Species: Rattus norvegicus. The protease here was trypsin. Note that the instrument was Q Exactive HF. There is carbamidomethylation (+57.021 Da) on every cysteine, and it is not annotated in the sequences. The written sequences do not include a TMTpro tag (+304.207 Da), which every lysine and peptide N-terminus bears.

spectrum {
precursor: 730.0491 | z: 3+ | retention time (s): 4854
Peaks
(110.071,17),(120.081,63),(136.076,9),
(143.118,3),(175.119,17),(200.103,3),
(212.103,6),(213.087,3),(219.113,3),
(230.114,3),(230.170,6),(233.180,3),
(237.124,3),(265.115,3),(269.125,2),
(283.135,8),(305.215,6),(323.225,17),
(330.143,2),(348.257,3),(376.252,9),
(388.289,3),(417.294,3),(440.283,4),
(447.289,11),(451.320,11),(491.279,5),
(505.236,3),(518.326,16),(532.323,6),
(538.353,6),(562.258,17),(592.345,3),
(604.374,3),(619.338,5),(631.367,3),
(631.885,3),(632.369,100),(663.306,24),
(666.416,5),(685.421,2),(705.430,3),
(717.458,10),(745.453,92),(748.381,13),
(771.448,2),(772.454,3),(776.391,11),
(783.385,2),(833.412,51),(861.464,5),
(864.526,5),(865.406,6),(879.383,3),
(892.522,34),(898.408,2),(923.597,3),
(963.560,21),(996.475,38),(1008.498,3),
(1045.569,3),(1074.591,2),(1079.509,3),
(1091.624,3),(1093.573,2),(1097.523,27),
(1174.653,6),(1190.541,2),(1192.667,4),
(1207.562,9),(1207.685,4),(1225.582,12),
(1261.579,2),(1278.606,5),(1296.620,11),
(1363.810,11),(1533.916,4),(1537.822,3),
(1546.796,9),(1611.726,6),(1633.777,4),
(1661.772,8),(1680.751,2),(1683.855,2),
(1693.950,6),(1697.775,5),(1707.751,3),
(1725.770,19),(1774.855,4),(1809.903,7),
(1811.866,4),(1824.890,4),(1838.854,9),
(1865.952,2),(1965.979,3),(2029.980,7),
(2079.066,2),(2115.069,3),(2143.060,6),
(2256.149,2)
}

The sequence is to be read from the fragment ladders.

With m/z 730.0491 and charge 3+, the precursor has a neutral mass of 2187.125 Da.

From the C-terminus, the y series, with water plus one proton (19.018) as its origin:
y1 175.119: +156.101 = R
y? 505.236: +330.117 = an open gap
y? 562.258: +57.022 = G
y? 663.306: +101.048 = T
y? 776.391: +113.085 = L/I
y? 833.412: +57.021 = G
y? 996.475: +163.063 = Y
y? 1097.523: +101.048 = T
y? 1225.582: +128.059 = Q
y? 1296.620: +71.038 = A
Beyond the last y ion, up to the whole peptide (MH+): 891.51 = an open gap

The b series is read from the N-terminus and starts from a proton (1.007):
b1 376.252: +375.245 = A with the terminal +304.21
b2 447.289: +71.037 = A
b3 518.326: +71.037 = A
b4 632.369: +114.043 = N
b5 745.453: +113.084 = L/I
b6 892.522: +147.069 = F
b7 963.560: +71.038 = A
b8 1091.624: +128.064 = Q
b9 1192.667: +101.043 = T

Result: AAANLFAQTYGLTG[gap 330.117]R, incomplete where a mass is shown. L stands for leucine or isoleucine, which have the same mass.

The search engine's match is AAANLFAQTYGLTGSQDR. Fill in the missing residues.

SQD accounts for the 330.117 gap (calc. 330.118).
Its calculated mass is 2187.124 Da, and the precursor gives 2187.125.

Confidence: near certain, 99%
Identified fragments: immonium F (120.081), immonium Y (136.076), y1 (175.119), internal-AQ (200.103), internal-QT-H2O (212.103), internal-FA (219.113), internal-QT (230.114), cleaved tag (305.215), a1 (348.257), b1 (376.252), b2 (447.289), y4 (505.236), b3 (518.326), y5 (562.258), a4 (604.374), b4 (632.369), y6 (663.306), a5 (717.458), b5 (745.453), y7 (776.391), y8 (833.412), a6 (864.526), b6 (892.522), b7 (963.560), y9 (996.475), b8-NH3 (1074.591), y10-H2O (1079.509), b8 (1091.624), y10 (1097.523), b9-H2O (1174.653), b9 (1192.667), y11-H2O (1207.562), y11 (1225.582), y12-H2O (1278.606), y12 (1296.620)